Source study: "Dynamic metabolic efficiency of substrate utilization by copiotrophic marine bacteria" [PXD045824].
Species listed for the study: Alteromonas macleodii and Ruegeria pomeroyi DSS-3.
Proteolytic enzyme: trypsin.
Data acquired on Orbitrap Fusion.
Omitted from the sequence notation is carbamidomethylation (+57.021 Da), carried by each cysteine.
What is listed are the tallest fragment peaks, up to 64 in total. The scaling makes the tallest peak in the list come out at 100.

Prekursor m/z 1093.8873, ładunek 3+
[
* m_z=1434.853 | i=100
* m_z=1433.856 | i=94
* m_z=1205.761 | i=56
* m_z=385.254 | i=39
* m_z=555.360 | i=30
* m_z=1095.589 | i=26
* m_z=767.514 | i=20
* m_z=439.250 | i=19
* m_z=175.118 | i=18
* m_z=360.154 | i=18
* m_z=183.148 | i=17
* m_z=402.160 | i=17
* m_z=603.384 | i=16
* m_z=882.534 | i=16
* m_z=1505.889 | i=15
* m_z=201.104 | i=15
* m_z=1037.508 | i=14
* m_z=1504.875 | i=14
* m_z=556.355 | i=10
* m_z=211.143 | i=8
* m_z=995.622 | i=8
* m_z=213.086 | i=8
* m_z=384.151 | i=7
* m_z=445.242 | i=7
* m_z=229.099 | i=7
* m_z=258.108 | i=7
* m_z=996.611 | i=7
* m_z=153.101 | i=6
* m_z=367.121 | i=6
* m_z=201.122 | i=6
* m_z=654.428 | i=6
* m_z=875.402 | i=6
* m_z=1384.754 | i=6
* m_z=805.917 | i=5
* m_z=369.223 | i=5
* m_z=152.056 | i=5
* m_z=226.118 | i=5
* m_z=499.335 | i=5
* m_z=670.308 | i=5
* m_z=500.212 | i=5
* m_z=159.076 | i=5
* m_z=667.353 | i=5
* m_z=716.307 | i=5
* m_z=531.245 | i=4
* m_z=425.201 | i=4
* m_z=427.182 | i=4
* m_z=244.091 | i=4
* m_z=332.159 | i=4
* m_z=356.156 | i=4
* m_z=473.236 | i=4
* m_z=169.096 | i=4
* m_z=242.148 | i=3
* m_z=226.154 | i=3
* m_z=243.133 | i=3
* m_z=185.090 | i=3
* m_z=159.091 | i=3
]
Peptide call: GADSAPDFITVDGGEGGTGAAPMPLIDLVGLPLR 90%
Calculated mass: 3278.6493 Da; Precursor mass error: -2.8 ppm; Cleavages seen: 12 of 33; Species: Ruegeria pomeroyi; Order not fixed by the main ion series: G1-D3, S4-A5, P6-A20, P22-M23, P24-L25, G30-L31, P32-L33
Marked peaks: [(175.118, "y1"), (385.254, "y3"), (555.360, "y5"), (654.428, "y6"), (767.514, "y7"), (882.534, "y8"), (995.622, "y9"), (1205.761, "y11"), (603.384, "y11++"), (1433.856, "y13"), (1504.875, "y14"), (244.091, "b3"), (402.160, "b5"), (384.151, "b5-H2O"), (159.076, "int. SA"), (169.096, "int. AP"), (183.148, "int. PL-CO"), (185.090, "int. PD-CO"), (201.104, "int. PM-CO"), (201.122, "int. TV"), (211.143, "int. PL"), (213.086, "int. PD"), (229.099, "int. PM"), (360.154, "int. PDF"), (473.236, "int. PDFI"), (1434.853, "y13 13C"), (1505.889, "y14 13C")]